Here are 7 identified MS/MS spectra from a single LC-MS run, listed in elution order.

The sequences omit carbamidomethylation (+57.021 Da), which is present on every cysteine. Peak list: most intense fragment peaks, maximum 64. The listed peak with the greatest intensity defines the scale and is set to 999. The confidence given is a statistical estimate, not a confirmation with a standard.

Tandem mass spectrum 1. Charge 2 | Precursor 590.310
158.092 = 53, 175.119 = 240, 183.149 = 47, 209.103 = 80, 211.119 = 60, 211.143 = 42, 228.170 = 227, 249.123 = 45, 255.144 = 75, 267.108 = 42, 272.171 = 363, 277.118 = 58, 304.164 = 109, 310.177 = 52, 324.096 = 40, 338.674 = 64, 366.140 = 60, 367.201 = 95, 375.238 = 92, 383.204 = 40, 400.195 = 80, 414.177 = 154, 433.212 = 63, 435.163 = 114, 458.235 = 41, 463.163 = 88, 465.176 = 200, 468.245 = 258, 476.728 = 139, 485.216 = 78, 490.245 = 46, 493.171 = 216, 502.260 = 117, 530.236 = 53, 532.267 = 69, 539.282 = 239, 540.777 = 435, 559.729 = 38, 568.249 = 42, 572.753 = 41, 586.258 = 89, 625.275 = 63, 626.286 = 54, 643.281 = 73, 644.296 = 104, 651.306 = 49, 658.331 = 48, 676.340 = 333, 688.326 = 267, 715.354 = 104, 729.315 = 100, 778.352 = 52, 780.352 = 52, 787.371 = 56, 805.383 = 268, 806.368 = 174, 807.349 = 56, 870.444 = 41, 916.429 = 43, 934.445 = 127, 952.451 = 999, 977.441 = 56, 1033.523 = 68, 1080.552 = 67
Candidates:
- VKFEHATGYK, probability 0.99
Neutral mass: 1178.605 Da
Explained peaks:
- 209.10: int. HA
- 211.14: b2-17
- 228.17: b2
- 249.12: int. FE-28
- 267.11: int. EH
- 277.12: int. FE
- 310.18: y2
- 338.67: y6^2
- 367.20: y3
- 375.24: b3
- 414.18: int. FEH
- 468.25: y4
- 476.73: y8^2
- 485.22: int. FEHA
- 532.27: y9-17^2
- 539.28: y5
- 540.78: y9^2
- 658.33: y6-18
- 676.34: y6
- 787.37: y7-18
- 805.38: y7
- 870.44: b8
- 934.45: y8-18
- 952.45: y8
- 1080.55: y9
Further peaks fit a co-eluting peptide: ARGDEAEFER [z=2] - y1 175.12, b4 400.20, y5 651.31, b7 729.32, y6 780.35

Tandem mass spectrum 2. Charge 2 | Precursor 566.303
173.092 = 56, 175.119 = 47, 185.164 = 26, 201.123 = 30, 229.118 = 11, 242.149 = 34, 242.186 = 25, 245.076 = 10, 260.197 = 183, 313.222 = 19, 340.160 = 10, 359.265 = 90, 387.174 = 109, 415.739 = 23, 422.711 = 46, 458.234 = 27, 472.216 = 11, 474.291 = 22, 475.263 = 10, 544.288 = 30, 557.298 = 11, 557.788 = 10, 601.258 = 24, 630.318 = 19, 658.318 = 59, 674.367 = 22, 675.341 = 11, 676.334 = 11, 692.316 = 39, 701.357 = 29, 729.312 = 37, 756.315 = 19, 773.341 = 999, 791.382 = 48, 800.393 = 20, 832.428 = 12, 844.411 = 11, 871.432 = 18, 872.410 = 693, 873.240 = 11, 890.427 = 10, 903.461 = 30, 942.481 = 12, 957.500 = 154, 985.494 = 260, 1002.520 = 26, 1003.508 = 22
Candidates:
- TAERAEDVIK, probability 0.99
Neutral mass: 1130.591 Da
Explained peaks:
- 173.09: b2
- 242.19: y2-18
- 245.08: int. ED
- 260.20: y2
- 359.27: y3
- 387.17: b7^2
- 415.74: y7^2
- 458.23: b4
- 472.22: int. RAED
- 474.29: y4
- 557.30: p-18^2
- 557.79: p-17^2
- 630.32: a6
- 658.32: b6
- 674.37: y6
- 756.32: b7-17
- 773.34: b7
- 844.41: a8
- 872.41: b8
- 942.48: y8-17
- 957.50: a9
- 985.49: b9
Further peaks fit a co-eluting peptide: AGLVVGCDGRK [z=2] - b3 242.15, y4 475.26, y6 692.32, y7 791.38

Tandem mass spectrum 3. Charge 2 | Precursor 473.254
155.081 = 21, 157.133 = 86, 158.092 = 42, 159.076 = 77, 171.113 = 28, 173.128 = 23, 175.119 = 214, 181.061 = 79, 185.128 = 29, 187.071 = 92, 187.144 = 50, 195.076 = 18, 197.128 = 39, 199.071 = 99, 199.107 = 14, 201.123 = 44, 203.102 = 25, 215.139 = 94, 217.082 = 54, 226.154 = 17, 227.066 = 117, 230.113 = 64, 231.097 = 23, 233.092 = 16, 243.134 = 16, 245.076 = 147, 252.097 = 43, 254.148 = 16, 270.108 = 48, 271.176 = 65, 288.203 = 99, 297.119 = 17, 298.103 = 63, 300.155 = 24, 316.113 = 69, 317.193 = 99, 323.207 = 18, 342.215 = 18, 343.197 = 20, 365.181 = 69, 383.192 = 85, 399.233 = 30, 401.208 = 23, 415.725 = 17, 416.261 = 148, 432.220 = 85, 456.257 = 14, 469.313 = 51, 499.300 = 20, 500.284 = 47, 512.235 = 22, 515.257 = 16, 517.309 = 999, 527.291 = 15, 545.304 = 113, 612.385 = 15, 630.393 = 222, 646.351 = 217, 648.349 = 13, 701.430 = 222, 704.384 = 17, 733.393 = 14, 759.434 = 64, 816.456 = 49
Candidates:
- EDAITQLR, probability 0.99
Neutral mass: 944.493 Da
Explained peaks:
- 157.13: int. AI-28
- 158.09: y1-17
- 159.08: int. DA-28
- 175.12: y1
- 185.13: int. AI
- 187.07: int. DA
- 187.14: int. IT-28
- 197.13: int. IT-18
- 215.14: int. IT
- 217.08: a2
- 227.07: b2-18
- 230.11: int. TQ
- 245.08: b2
- 271.18: y2-17
- 288.20: y2
- 298.10: b3-18
- 300.16: int. DAI
- 316.11: b3
- 342.22: y6-18^2
- 343.20: int. ITQ
- 399.23: y3-17
- 416.26: y3
- 499.30: y4-18
- 500.28: y4-17
- 512.24: b5-18
- 517.31: y4
- 612.39: y5-18
- 630.39: y5
- 701.43: y6
- 816.46: y7

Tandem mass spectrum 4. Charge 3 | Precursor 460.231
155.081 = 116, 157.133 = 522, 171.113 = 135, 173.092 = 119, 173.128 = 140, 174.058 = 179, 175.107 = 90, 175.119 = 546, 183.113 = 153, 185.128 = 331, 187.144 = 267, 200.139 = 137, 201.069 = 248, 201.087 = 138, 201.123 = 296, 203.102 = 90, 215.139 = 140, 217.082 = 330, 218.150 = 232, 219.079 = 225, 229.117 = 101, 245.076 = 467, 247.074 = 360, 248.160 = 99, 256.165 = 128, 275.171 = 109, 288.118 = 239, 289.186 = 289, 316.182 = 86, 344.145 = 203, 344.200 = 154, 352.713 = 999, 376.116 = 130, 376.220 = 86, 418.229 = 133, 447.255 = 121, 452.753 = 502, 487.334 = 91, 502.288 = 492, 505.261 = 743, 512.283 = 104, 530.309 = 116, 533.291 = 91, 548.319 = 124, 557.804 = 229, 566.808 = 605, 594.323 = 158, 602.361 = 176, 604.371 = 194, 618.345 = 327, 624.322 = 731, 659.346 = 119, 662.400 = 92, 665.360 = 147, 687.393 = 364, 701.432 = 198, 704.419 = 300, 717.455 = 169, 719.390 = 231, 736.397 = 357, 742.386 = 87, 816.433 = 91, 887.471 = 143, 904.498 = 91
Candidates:
- MDEVAEPYIRR, probability 0.99
Neutral mass: 1377.671 Da
Explained peaks:
- 175.12: y1
- 219.08: a2
- 247.07: b2
- 344.15: int. DEV
- 344.20: y5-17^2
- 352.71: y5^2
- 376.12: b3
- 452.75: y7^2
- 502.29: y8^2
- 530.31: int. PYIR
- 557.80: y9-18^2
- 566.81: y9^2
- 624.32: y10^2
- 687.39: y5-17
- 704.42: y5
- 816.43: y6-17
- 887.47: y7-17
- 904.50: y7

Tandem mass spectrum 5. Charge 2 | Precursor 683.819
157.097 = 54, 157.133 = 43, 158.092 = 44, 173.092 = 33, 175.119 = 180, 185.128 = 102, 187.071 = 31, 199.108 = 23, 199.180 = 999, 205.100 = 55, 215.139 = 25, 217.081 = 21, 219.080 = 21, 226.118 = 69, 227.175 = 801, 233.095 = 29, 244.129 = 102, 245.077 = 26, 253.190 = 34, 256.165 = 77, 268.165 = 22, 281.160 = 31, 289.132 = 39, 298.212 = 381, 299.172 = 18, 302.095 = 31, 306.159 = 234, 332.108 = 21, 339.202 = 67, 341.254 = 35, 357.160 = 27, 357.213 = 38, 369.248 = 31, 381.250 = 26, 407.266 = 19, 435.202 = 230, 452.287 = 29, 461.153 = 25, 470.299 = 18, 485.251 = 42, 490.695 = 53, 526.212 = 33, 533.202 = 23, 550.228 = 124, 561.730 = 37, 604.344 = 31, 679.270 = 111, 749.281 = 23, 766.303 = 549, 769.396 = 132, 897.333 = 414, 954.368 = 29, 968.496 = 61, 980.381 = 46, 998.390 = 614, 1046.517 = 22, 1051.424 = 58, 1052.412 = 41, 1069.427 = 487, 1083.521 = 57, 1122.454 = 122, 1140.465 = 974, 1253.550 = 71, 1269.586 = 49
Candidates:
- LLAATMSEDEMR, probability 0.99
Neutral mass: 1365.623 Da
Explained peaks:
- 157.13: int. LA-28
- 158.09: y1-17
- 173.09: int. AT
- 175.12: y1
- 185.13: int. LA
- 199.18: a2
- 205.10: int. TM-28
- 217.08: int. SE
- 219.08: int. MS
- 226.12: int. AAT-18
- 227.18: b2
- 233.10: int. TM
- 244.13: int. AAT
- 245.08: int. ED
- 256.17: int. LAA
- 289.13: y2-17
- 298.21: b3
- 306.16: y2
- 332.11: int. SED
- 341.25: a4
- 357.21: int. LAAT
- 369.25: b4
- 435.20: y3
- 452.29: b5-18
- 461.15: int. SEDE
- 470.30: b5
- 490.70: y8-18^2
- 526.21: y9-18^2
- 533.20: y4-17
- 550.23: y4
- 561.73: y10-18^2
- 679.27: y5
- 749.28: y6-17
- 766.30: y6
- 980.38: y8-18
- 998.39: y8
- 1051.42: y9-18
- 1069.43: y9
- 1122.45: y10-18
- 1140.47: y10
- 1253.55: y11

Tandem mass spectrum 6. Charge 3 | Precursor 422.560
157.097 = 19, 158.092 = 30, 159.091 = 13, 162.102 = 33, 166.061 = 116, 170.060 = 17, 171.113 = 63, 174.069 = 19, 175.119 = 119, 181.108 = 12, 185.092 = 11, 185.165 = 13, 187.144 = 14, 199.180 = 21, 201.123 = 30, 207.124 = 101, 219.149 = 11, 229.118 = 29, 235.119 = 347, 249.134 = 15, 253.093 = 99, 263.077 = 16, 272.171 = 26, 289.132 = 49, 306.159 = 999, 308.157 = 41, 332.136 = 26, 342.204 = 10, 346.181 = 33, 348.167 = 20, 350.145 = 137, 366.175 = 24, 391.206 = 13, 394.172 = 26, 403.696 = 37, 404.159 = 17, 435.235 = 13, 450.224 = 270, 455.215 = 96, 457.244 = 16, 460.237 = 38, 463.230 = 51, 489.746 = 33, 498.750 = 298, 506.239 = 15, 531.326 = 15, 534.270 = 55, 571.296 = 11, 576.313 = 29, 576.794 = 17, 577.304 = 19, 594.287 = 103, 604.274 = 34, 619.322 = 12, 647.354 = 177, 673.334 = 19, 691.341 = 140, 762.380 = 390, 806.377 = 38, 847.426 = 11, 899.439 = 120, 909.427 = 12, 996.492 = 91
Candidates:
- LGVPHDLIDMR, probability 0.99
Neutral mass: 1264.658 Da
Explained peaks:
- 157.10: int. GV
- 158.09: y1-17
- 171.11: b2
- 175.12: y1
- 201.12: int. DL-28
- 207.12: int. PH-28
- 229.12: int. DL
- 235.12: int. PH
- 253.09: int. HD
- 289.13: y2-17
- 306.16: y2
- 342.20: int. DLI
- 350.15: int. PHD
- 366.18: int. HDL
- 391.21: int. GVPH
- 404.16: y3-17
- 450.22: y7^2
- 463.23: int. PHDL
- 489.75: y8-18^2
- 498.75: y8^2
- 534.27: y4
- 576.31: int. PHDLI
- 576.79: y10^2
- 619.32: b6
- 647.35: y5
- 691.34: int. PHDLID
- 762.38: y6
- 899.44: y7
- 996.49: y8

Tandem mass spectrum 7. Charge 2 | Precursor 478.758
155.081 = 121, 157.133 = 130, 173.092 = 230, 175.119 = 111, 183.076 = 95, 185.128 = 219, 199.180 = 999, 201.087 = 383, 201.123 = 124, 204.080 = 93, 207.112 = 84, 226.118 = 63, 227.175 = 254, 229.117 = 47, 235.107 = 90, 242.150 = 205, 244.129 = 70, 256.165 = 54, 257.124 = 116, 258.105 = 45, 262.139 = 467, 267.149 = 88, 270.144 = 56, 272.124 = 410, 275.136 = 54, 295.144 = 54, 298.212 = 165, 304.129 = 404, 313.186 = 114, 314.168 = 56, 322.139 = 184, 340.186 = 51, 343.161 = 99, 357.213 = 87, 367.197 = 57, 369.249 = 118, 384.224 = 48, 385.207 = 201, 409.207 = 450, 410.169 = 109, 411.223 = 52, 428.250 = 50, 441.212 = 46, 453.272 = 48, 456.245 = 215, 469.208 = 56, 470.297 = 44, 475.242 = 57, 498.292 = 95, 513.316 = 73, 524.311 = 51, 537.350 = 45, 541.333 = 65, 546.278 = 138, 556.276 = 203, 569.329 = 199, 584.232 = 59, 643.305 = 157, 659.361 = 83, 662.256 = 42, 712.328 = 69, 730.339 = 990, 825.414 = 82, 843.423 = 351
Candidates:
- ILSSFFDK, probability 0.99
Neutral mass: 955.501 Da
Explained peaks:
- 199.18: a2
- 201.12: int. LS
- 207.11: int. SF-28
- 227.18: b2
- 235.11: int. SF
- 244.13: y2-18
- 262.14: y2
- 267.15: int. FF-28
- 295.14: int. FF
- 304.13: int. SSF-18
- 322.14: int. SSF
- 409.21: y3
- 410.17: int. FFD
- 469.21: int. SSFF
- 556.28: y4
- 643.31: y5
- 712.33: y6-18
- 730.34: y6
- 825.41: y7-18
- 843.42: y7
Further peaks fit a co-eluting peptide: AEAILALQAG [z=2] - b2 201.09, b3 272.12, y3 275.14, b4 385.21, b5 498.29, b6 569.33

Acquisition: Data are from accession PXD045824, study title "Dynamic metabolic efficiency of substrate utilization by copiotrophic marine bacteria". The study's record names Alteromonas macleodii and Ruegeria pomeroyi DSS-3. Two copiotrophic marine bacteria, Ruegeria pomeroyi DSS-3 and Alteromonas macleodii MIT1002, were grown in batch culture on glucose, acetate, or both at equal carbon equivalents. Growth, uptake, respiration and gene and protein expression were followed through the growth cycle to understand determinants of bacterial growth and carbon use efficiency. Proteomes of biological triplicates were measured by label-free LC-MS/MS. Experimental condition: strain: DSS-3; material: cells; medium: acetate. Protease used: trypsin. What were the spectra measured on? Orbitrap Fusion.